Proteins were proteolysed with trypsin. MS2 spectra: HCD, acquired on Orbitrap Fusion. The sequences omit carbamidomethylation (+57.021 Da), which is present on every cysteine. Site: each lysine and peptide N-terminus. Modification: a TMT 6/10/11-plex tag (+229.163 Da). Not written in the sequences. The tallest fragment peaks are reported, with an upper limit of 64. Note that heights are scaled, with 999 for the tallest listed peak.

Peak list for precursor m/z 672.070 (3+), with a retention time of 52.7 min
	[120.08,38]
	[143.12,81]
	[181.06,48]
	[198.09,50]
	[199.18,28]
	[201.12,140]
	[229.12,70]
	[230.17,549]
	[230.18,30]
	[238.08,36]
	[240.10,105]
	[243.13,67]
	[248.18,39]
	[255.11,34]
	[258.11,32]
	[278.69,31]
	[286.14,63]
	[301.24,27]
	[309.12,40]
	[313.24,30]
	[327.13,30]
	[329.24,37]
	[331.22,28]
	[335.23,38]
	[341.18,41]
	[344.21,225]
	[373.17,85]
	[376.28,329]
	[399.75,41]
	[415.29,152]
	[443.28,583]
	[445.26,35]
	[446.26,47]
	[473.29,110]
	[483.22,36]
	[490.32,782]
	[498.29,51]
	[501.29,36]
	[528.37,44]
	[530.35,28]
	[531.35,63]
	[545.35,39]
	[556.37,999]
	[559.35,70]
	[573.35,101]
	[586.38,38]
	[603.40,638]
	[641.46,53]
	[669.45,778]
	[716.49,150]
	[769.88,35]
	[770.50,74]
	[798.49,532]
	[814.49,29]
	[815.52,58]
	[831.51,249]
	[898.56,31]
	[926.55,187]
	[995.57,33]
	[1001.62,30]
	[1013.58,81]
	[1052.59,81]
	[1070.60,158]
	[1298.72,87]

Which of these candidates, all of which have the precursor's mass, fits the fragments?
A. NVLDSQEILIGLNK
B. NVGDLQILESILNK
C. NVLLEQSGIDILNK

C, that is, NVLLEQSGIDILNK. Matched b and y ions per candidate: 6 for A, 7 for B and 15 for C.

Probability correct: 99%
Peak identities: {"201.12": "ID-CO internal", "229.12": "ID internal", "230.17": "whole tag", "240.10": "EQ-H2O internal", "243.13": "LE internal", "258.11": "EQ internal", "286.14": "GID internal", "344.21": "b1", "373.17": "SGID internal", "376.28": "y1", "415.29": "a2", "443.28": "b2", "473.29": "y2-NH3", "490.32": "y2", "528.37": "a3", "556.37": "b3", "586.38": "y3-NH3", "603.40": "y3", "641.46": "a4", "669.45": "b4", "716.49": "y4", "770.50": "a5", "798.49": "b5", "814.49": "y5-NH3", "831.51": "y5", "898.56": "a6", "926.55": "b6", "995.57": "b7-H2O", "1001.62": "y7", "1013.58": "b7", "1052.59": "b8-H2O", "1070.60": "b8", "1298.72": "b10"}